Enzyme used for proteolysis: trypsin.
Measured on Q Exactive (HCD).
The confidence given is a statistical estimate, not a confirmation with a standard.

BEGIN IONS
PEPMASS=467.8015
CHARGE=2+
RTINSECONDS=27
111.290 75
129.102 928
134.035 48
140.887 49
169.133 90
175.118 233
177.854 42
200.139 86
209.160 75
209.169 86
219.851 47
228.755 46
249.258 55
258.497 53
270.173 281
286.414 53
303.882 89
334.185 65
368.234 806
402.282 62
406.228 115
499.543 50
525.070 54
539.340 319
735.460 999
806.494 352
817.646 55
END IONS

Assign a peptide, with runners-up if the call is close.
KAPVHVKR
Conf.: very high, 99%

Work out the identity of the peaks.
y1: 175.12
b2: 200.14
y4(2+): 270.17
internal-PVH: 334.19
y6(2+): 368.23
y3: 402.28
y4: 539.34
y6: 735.46
y7: 806.49

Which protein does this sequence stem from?
Bifunctional glutamate/proline--tRNA ligase (EPRS1, P07814), residues 142 to 149.